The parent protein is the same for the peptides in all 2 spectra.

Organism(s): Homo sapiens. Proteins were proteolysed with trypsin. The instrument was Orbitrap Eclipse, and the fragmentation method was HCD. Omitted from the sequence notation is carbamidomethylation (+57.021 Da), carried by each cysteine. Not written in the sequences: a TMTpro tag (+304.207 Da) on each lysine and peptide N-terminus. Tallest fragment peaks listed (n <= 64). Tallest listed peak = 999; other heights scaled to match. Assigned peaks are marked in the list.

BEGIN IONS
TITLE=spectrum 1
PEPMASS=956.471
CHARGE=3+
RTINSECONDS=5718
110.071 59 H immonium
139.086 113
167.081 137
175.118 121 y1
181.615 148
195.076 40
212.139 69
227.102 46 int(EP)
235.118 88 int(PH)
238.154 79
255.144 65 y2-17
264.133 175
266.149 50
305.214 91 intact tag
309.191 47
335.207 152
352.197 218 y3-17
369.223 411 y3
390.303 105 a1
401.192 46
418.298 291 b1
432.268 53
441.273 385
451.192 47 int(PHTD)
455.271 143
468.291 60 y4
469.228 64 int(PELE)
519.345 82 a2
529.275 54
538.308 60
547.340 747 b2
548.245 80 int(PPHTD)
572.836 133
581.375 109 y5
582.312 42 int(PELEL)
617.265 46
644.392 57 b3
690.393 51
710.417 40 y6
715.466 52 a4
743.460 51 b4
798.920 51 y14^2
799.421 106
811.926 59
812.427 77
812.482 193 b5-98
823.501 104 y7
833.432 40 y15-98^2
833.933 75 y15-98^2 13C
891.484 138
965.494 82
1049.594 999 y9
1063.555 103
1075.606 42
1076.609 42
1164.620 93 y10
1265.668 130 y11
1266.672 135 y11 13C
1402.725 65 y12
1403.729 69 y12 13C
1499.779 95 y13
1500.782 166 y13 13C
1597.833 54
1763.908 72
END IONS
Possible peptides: {"LEPVS[+79.9663]PPS[+79.9663]PPHTDPELELVPPR": "99%"}

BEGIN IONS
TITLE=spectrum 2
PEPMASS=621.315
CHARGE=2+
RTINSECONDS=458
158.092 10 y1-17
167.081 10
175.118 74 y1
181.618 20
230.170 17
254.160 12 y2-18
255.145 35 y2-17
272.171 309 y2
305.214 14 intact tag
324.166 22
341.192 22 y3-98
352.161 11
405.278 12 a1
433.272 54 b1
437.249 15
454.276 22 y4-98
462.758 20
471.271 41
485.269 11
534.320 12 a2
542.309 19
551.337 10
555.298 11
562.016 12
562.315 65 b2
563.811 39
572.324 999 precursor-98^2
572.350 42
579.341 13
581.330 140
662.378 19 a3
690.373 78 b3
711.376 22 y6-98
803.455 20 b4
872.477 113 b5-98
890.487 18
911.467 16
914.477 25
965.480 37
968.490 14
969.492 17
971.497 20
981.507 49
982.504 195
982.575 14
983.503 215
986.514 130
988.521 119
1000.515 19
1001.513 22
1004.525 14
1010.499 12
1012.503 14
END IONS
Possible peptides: {"QEQLS[+79.9663]PR": "99%"}

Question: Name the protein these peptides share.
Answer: Nuclear receptor corepressor 2 (NCOR2, Q9Y618).